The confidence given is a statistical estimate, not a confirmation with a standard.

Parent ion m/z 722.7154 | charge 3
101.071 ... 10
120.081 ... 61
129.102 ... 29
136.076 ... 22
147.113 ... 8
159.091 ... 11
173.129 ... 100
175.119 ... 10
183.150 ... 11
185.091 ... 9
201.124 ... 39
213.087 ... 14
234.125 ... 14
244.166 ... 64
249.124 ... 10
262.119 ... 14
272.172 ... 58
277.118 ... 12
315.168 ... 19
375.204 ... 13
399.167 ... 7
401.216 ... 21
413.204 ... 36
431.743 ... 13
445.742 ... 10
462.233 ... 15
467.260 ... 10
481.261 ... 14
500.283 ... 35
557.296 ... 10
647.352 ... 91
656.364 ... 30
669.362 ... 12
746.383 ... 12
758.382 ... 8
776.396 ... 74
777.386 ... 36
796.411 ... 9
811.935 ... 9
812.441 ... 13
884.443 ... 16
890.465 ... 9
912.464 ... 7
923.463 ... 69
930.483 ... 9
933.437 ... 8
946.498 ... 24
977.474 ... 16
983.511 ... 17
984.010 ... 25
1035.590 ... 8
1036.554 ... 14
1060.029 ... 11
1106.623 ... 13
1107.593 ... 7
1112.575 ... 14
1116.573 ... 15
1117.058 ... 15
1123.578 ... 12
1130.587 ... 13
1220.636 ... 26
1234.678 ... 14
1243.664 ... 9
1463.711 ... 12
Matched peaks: 175.12: y1 | 272.17: y2 | 401.22: y3 | 500.28: y4 | 647.35: y5 | 776.40: y6 | 923.46: y7 | 1036.55: y8 | 1123.58: y9 | 1220.64: y10 | 1463.71: y12 | 796.41: y13(2+) | 983.51: y16(2+) | 201.12: b2 | 315.17: b3 | 462.23: b4 | 946.50: b8 | 1130.59: b10 | 1243.66: b11 | 758.38: y6-H2O | 1112.58: b10-H2O | 173.13: a2 | 185.09: int. PS | 234.13: int. NF-CO | 249.12: int. FE-CO | 262.12: int. NF | 277.12: int. FE | 375.20: int. NFI | 120.08: imm F | 984.01: y16(2+) 13C
Top hit: TVNFIKNEPSLFEFVEPR [99%]
Modified residues: none
Molecular formula: C101H152N24O29
Calculated mass: 2165.1157 Da
Precursor error: +4.0 ppm
Share of listed intensity explained: 62%
Cleavages seen: 15 of 17
From protein: Pyruvate carboxylase (Celly_0558, F0RAK0)
Residues: 446-463
Organism: Cellulophaga lytica
Measured neutral mass: 2165.124 Da
Residues the ladder does not order: T1-V2, N7-E8

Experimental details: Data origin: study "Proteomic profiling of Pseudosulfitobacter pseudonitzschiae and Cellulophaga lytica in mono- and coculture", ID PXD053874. The study's record names Cellulophaga lytica and Pseudosulfitobacter pseudonitzschiae. Recorded for this sample: material: cells from agar colonies; medium: RMAR agar (1.2% agar). enzyme=trypsin. Acquired on Orbitrap Exploris 480 with HCD.